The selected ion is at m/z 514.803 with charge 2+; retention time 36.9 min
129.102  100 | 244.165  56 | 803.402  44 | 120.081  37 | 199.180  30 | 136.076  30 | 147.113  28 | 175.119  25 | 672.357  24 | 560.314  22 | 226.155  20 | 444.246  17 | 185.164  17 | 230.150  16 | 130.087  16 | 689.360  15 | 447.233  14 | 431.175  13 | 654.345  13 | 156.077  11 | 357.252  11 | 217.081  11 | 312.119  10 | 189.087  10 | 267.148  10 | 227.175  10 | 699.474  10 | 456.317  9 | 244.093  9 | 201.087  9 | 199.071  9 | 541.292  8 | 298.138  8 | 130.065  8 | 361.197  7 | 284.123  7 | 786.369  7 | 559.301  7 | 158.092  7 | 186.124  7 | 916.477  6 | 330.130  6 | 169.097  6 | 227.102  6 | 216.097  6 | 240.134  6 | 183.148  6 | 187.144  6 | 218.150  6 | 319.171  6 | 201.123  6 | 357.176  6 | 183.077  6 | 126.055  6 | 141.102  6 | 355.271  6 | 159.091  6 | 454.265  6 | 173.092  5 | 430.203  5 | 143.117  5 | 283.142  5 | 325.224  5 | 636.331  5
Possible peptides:
- (ac)-ASETKILPK, 0.99
Mods: acetylation on the N-terminus; Explained intensity: 40%; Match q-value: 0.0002; Residues whose order the peaks leave open: A1-S2, K5-I6
Ions assigned: y_1-H2O = 129.102, y_2 = 244.165, y_1 = 147.113, b_6 = 672.357, y_2-H2O = 226.155, y_1-NH3 = 130.087, b_4 = 431.175, b_6-H2O = 654.345, y_3 = 357.252, b_3-H2O = 312.119, y_6 = 699.474, int(TKIL) = 456.317, b_2 = 201.087, b_3 = 330.130, b_2-H2O = 183.077, int(KIL) = 355.271, a_2 = 173.092

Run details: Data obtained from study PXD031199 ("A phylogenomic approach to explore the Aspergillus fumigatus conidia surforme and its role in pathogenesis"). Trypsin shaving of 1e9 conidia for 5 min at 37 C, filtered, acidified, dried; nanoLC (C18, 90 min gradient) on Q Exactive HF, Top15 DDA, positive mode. Experimental condition: material: conidial surface peptides (trypsin shaving); medium: potato dextrose agar. The enzyme used for digestion was trypsin. Recorded on Q Exactive HF.